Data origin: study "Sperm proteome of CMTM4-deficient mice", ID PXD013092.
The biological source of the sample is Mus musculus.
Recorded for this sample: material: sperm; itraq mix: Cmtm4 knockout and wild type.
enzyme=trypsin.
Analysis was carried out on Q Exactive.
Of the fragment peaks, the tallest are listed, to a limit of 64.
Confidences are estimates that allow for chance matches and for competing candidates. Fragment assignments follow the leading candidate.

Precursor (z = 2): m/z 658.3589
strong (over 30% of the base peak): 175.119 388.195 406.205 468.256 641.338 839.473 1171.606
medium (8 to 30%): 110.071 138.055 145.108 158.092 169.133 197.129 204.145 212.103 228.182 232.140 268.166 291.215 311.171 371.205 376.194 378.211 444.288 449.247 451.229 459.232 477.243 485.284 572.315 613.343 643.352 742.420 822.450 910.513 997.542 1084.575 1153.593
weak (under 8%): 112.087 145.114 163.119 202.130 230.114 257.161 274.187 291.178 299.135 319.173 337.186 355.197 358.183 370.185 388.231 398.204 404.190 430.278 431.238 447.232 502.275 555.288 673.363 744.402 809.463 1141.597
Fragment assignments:
y1: 175.119
y2: 274.187
y3: 388.231
y4: 485.284
y5: 572.315
y6: 643.352
y7: 742.420
y8: 839.473
y9: 910.513
y10: 997.542
y11: 1084.575
b1: 232.140
b2: 319.173
b3: 406.205
b4: 477.243
b6: 673.363
b7: 744.402
b11: 1141.597
y1-NH3: 158.092
y2-NH3: 257.161
y3-NH3: 371.205
y4-NH3: 468.256
y5-NH3: 555.288
y8-NH3: 822.450
b3-H2O: 388.195
b4-H2O: 459.232
a1: 204.145
a2: 291.178
a3: 378.211
a4: 449.247
int(PV-CO): 169.133
int(PV): 197.129
int(PN): 212.103
int(APV): 268.166
int(SPN): 299.135
int(PNV): 311.171
int(SAPV): 355.197
int(SPNV): 398.204
immonium R-NH3: 112.087
cleaved tag: 145.108
Matches:
1. [+144.1021]-SSSAPVASPNVR 0.99
PTMs: an iTRAQ 4-plex tag on the N-terminus | Monoisotopic mass: 1314.7014 Da | Error: +1.4 ppm | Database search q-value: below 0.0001